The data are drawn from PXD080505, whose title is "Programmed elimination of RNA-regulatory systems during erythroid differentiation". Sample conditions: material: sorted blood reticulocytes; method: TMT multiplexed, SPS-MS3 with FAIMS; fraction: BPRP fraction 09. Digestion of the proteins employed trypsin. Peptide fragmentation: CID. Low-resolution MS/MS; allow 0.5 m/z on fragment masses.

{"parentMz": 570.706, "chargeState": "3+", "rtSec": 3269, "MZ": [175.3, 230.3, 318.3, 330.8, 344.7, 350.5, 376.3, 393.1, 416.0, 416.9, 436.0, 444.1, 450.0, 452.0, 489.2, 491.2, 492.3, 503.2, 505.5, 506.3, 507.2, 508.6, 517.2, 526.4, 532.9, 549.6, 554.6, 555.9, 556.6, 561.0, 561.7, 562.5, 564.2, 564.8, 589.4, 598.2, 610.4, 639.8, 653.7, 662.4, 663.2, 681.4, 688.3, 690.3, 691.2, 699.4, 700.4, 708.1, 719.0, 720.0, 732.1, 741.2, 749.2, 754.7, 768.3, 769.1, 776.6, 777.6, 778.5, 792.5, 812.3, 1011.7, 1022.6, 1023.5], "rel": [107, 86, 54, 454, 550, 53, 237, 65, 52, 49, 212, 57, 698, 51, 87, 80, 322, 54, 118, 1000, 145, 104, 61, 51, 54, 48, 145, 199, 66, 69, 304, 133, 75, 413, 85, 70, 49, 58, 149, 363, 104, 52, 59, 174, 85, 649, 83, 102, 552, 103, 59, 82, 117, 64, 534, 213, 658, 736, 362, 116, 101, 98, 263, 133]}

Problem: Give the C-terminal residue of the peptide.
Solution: Arginine (R)

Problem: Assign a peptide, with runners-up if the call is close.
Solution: {"[TMT6plex]-TK[TMT6plex]PLLPSQLVR": 0.99}

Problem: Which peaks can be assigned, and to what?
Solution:
- y1, 175.3
- b2^2+, 344.7
- y6^2+, 350.5
- b3^2+, 393.1
- b4^2+, 450.0
- b5^2+, 506.3
- b6^2+, 554.6
- parent-H2O^3+, 564.8
- b7-H2O^2+, 589.4
- b7^2+, 598.2
- b8^2+, 662.4
- b2, 688.3
- y10^2+, 690.3
- y6, 699.4
- y6 isotope, 700.4
- b9^2+, 719.0
- b10^2+, 768.3
- y7, 812.3
- b5, 1011.7
- y9, 1022.6
- y9 isotope, 1023.5

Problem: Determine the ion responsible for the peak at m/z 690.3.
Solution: m/z 690.3: y10^2+, the last 10 residues (KPLLPSQLVR), charge 2+.